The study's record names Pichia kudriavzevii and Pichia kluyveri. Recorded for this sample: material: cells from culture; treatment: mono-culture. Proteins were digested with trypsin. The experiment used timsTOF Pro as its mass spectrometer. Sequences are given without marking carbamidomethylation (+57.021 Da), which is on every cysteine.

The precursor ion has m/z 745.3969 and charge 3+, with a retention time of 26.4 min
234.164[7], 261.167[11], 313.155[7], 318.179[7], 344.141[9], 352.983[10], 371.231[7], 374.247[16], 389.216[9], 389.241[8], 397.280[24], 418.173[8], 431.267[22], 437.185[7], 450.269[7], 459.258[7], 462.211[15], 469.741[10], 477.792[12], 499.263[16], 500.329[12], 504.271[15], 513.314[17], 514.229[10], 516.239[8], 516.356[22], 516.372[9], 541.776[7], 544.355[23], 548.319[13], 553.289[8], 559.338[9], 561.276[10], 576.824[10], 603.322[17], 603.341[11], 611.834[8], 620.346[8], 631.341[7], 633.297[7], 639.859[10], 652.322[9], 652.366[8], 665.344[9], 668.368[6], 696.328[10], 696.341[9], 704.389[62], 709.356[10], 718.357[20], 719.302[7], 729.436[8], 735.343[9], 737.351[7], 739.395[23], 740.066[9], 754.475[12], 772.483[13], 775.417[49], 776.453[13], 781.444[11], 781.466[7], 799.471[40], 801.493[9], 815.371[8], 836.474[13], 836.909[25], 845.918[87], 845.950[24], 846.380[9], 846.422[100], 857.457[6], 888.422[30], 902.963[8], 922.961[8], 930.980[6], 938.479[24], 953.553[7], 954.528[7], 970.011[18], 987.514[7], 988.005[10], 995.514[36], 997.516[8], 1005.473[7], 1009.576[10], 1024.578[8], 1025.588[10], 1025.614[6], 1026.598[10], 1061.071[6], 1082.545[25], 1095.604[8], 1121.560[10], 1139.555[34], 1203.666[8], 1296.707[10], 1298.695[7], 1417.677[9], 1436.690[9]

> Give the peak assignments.
389.24 [y3], 504.27 [y4], 603.34 [y5], 704.39 [y6], 775.42 [y7], 938.48 [y8], 469.74 [y8++], 995.51 [y9], 1082.55 [y10], 541.78 [y10++], 1139.56 [y11], 718.36 [y15++], 845.92 [y18++], 930.98 [y20++], 987.51 [y21++], 374.25 [b3], 431.27 [b4], 544.36 [b5], 799.47 [b8], 953.55 [b10], 1024.58 [b11], 1095.60 [b12], 1296.71 [b15], 371.23 [y3-H2O], 1121.56 [y11-H2O], 561.28 [y11-H2O++], 1417.68 [y15-H2O], 709.36 [y15-H2O++], 836.91 [y18-H2O++], 781.47 [b8-H2O], 516.36 [a5], 739.40 [parent-H2O+++], 846.42 [y18++ isotope], 1025.59 [b11 isotope], 1026.60 [b11 2nd isotope]

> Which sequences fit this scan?
LFLGLPSAPGAAGSGYATVDEIK (confidence 99%)